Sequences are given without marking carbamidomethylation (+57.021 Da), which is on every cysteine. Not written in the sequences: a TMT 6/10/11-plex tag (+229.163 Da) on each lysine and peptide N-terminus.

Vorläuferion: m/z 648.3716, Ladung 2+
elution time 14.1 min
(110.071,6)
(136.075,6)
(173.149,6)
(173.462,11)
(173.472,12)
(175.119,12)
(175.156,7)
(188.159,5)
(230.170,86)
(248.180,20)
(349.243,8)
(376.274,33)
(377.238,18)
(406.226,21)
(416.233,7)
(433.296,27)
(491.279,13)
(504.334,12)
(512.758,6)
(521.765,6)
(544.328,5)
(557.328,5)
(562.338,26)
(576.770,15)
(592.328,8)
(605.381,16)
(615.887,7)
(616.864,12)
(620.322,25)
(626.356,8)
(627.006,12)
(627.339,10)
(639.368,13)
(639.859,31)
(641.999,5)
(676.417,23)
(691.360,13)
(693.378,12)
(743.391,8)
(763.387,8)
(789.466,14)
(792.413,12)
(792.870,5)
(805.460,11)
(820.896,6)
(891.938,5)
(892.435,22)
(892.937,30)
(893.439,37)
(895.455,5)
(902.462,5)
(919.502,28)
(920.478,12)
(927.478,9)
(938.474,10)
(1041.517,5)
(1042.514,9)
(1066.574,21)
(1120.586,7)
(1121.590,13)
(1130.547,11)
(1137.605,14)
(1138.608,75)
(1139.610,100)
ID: FNEATQK
Conf.: 99%
Other candidates: none found
Modifications: only the fixed ones; Chemical formula: C52[13C]8H96N12[15N]2O17; Calculated mass: 1294.7287 Da; Mass error: -0.0 ppm; Explained intensity: 34%; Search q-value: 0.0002; Source protein: Uncharacterized protein (CTHT_0054260, G0SBP0); Residues whose order the peaks leave open: none
Ion assignments: 230.170 (cleaved tag); 349.243 (a1); 376.274 (y1); 377.238 (b1); 491.279 (b2); 504.334 (y2); 592.328 (a3); 605.381 (y3); 620.322 (b3); 639.368 (parent-H2O++); 639.859 (parent-NH3++); 676.417 (y4); 691.360 (b4); 792.413 (b5); 805.460 (y5); 902.462 (b6-H2O); 919.502 (y6)

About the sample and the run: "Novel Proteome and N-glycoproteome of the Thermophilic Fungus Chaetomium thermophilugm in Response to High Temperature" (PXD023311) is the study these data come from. The sample comes from Thermochaetoides thermophila. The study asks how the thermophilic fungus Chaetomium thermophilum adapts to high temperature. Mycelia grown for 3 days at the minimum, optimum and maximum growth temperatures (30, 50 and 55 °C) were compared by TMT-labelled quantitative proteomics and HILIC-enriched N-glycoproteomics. Sample details: strain: CGMCC 3.17990; material: mycelium; medium: CCM medium; time: 3 days growth; temperature: 30, 50 and 55 °C mixed in one TMT set; fraction: 3. enzyme=trypsin. The mass spectrometer used was Q Exactive Plus, with HCD as the fragmentation method.